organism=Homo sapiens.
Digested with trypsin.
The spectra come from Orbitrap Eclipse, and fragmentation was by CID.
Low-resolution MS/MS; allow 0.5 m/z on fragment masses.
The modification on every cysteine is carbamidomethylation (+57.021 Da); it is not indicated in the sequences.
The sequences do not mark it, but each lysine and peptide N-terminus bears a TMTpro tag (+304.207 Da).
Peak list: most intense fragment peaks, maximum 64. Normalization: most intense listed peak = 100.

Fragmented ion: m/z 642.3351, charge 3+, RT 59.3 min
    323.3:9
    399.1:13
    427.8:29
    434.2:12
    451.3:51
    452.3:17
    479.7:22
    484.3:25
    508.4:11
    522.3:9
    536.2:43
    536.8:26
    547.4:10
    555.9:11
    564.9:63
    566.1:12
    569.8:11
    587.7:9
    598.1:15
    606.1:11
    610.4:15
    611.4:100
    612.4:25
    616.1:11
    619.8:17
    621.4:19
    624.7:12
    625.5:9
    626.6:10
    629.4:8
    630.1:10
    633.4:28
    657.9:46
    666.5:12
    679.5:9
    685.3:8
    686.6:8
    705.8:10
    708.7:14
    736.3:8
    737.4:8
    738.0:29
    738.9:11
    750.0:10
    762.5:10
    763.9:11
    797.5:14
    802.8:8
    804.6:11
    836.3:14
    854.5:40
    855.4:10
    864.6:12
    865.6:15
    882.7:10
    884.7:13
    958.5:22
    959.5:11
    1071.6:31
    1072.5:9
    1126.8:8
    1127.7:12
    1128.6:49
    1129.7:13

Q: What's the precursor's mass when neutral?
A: In daltons, 1923.983, from (m/z − 1.00728) × 3.

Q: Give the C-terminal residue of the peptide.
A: Residue: lysine (K).

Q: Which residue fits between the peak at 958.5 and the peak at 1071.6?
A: Gap 113.1: leucine or isoleucine (L/I), residue mass 113.1.

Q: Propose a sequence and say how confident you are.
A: TATGCYIGWCK, 99%

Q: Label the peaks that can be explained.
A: 427.8 y4++, 451.3 y1, 452.3 y1 13C, 479.7 b6++, 484.3 y5++, 536.2 b7++, 555.9 b8-H2O++, 564.9 b8++, 611.4 y2, 612.4 y2 13C, 657.9 b9++, 738.0 b10++, 797.5 y3, 854.5 y4, 855.4 y4 13C, 958.5 b6, 959.5 b6 13C, 1071.6 b7, 1072.5 b7 13C, 1128.6 b8, 1129.7 b8 13C

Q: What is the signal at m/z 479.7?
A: The ion at m/z 479.7 is b6++, corresponding to the first 6 residues (TATGCY), charge 2+.

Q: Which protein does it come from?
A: MICOS complex subunit MIC27 (APOOL, Q6UXV4), residues 70 to 80.

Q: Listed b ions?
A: b6, b7, b8, b9 and b10.

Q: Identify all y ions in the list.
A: y1, y2, y3, y4 and y5.